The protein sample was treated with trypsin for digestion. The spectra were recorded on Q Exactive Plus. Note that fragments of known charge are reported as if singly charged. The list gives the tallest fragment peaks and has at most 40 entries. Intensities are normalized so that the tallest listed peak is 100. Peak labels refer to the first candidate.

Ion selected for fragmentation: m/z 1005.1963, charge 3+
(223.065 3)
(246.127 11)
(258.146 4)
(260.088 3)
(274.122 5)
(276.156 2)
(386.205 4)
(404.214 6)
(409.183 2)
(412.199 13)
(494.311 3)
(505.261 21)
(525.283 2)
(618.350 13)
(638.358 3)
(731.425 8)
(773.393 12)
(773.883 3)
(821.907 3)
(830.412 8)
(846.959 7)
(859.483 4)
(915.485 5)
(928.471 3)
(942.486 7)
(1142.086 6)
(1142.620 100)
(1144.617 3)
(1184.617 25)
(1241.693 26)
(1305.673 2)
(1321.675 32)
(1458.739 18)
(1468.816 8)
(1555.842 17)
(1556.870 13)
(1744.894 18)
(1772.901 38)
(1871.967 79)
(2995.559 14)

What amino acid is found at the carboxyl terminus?
It is lysine (K).

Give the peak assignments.
y2 +EK at 276.156, y3 +Q at 404.214, y4 +T at 505.261, y5 +L at 618.350, y6 +I at 731.425, y7 +Q at 859.483, y9 +PW at 1142.620, y10 +V at 1241.693, y12 +NI at 1468.816, y13 +S at 1555.842, y14²⁺ +H at 846.959, y15²⁺ +H at 915.485, b8 at 942.486, b10 +IE at 1184.617, b11 +H at 1321.675, b12 +H at 1458.739, b13²⁺ +S at 773.393, b14²⁺ +N at 830.412, b15 +I at 1772.901, b16 +V at 1871.967, b19²⁺ +PWQ at 1142.086, b22²⁺ +ILT at 1305.673, y2-H2O at 258.146, y3-H2O at 386.205, b14-NH3²⁺ at 821.907, a15 at 1744.894, int. PWQ at 412.199, int. PWQI at 525.283

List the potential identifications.
DDRIVITEIEHHSNIVPWQILTQEK
Match confidence: 0.99

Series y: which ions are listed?
y2, y3, y4, y5, y6, y7, y9, y10, y12, y13, y14 and y15.

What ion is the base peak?
That peak, m/z 1142.620, is y9: the last 9 residues (PWQILTQEK), charge 1+.

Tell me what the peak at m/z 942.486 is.
Assignment for m/z 942.486: b8, i.e. the first 8 residues (DDRIVITE), charge 1+.